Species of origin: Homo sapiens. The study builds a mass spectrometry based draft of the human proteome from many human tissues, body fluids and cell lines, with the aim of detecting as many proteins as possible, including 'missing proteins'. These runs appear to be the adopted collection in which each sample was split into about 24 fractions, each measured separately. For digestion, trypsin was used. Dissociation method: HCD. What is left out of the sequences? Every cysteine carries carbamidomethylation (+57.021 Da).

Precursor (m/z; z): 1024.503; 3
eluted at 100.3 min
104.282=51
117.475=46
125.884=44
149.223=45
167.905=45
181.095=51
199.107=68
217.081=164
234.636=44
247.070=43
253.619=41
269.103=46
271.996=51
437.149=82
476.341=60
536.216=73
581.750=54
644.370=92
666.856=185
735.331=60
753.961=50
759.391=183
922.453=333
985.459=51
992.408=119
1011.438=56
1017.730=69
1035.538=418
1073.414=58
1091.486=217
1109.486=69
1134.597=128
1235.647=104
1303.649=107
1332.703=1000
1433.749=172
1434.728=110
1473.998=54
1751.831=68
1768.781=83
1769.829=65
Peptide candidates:
* SELSGNFEQVIVGM[+15.9949]MTPTVLYDVQELR, 0.45
* SELSGNFEQVIVGMM[+15.9949]TPTVLYDVQELR, 0.45
Localization is not certain.
Source protein: Annexin A4 (ANXA4, P09525)
Precursor neutral mass: 3070.487 Da
Peak annotations (top candidate):
181.095  internal-TP-18
199.107  internal-TP
217.081  b2
437.149  internal-GM[+15.9949]MT
644.370  y5
666.856  y11^2+
735.331  b7
759.391  y6
922.453  y7
992.408  b9
1035.538  y8
1091.486  b10
1134.597  y9
1235.647  y10
1303.649  b12
1332.703  y11
1433.749  y12
1751.831  y15-17